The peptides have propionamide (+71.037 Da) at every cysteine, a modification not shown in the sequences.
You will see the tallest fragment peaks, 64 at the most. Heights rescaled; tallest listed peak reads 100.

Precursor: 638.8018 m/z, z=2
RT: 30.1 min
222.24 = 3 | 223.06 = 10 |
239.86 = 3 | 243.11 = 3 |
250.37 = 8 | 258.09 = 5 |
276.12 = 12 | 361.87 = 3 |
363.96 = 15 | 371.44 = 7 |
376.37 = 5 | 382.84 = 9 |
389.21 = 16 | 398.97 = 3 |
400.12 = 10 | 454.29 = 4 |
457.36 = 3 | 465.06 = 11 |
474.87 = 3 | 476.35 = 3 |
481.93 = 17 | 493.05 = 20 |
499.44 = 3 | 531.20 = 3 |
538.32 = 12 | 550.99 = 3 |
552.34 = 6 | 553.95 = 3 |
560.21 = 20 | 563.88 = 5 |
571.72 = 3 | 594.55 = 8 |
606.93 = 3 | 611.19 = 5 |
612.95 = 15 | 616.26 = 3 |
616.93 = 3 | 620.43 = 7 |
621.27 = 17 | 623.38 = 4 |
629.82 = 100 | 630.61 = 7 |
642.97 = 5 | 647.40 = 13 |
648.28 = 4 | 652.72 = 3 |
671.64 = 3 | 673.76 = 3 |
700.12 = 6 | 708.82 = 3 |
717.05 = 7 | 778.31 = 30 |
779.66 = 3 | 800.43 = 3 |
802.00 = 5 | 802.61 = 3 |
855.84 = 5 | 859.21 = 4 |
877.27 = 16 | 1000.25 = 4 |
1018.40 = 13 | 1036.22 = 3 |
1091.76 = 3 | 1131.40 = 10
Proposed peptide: QGDVVMSGVNDR - 90%
PTMs: none
Elemental formula: C50H85N17O20S
Precursor mass error: +1.0 ppm
Bond coverage: 4 of 11
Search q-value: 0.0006
Protein match: Large ribosomal subunit protein uL2 (rplB, A0ABQ0E9P5)
Species: Desulfovibrio falkowii
Order not shown by the fragments: Q1-V4, G8-R12
Peaks accounted for:
| m/z | ion |
|---|---|
| 560.21 | y5+ |
| 647.40 | y6+ |
| 778.31 | y7+ |
| 877.27 | y8+ |
| 400.12 | b4+ |
| 1131.40 | y11-NH3+ |
| 629.82 | precursor-H2O++ |
| 648.28 | y6+ 13C |

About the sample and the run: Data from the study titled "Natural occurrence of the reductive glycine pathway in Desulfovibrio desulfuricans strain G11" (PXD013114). The sample was taken from Desulfovibrio falkowii. Cell pellets sonicated; 10 µg protein on C18 Empore stage-tip, DTT reduction, alkylation, on-tip trypsin digestion; nanoLC (Magic C18AQ) with LTQ-Orbitrap XL, label-free. Sample conditions: strain: G11 (DSM 7057); material: cells; medium: heterotrophic (acetate/H2/CO2/sulphate); time: late exponential phase. Cleavage enzyme: trypsin. Fragmentation used: CID. Expect fragment mass errors of up to 0.5 m/z.